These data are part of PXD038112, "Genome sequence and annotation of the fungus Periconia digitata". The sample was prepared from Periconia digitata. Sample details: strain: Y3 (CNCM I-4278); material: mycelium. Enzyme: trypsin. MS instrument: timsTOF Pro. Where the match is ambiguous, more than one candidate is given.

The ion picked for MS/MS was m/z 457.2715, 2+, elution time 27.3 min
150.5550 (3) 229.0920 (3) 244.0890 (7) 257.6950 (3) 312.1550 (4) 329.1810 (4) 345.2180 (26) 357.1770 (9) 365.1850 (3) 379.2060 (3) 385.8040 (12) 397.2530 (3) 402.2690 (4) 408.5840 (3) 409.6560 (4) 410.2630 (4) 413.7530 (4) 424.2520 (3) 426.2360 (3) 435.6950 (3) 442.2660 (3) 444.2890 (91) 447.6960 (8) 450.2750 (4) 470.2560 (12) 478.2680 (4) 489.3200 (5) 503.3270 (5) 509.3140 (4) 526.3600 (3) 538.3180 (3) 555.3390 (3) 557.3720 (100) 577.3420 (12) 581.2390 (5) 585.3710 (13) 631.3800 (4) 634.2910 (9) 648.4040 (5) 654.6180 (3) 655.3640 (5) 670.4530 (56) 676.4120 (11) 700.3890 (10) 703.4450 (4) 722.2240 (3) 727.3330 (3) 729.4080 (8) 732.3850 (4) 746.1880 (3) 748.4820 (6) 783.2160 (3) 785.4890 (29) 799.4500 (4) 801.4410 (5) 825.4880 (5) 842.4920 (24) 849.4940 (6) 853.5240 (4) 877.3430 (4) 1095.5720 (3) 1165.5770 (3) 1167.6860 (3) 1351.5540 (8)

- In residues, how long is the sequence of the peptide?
  Residues: 9.

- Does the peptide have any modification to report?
  The answer is no.

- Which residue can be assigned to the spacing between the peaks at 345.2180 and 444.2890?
  The observed gap, 99.0710, agrees with the residue mass of valine (V), 99.0684.

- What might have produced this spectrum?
  AGDLIVLGR
Confidence: 0.99

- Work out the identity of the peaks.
  y_3 (345.2180) | y_4 (444.2890) | y_5 (557.3720) | y_6 (670.4530) | y_7 (785.4890) | y_8 (842.4920) | b_3 (244.0890) | b_4 (357.1770) | b_5 (470.2560) | y_8-NH3 (825.4880) | a_4 (329.1810)

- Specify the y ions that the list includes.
  y3, y4, y5, y6, y7 and y8.

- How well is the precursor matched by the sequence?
  Using the theoretical m/z of 457.2769, one obtains an error of -11.8 ppm.

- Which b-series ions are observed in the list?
  b3, b4 and b5.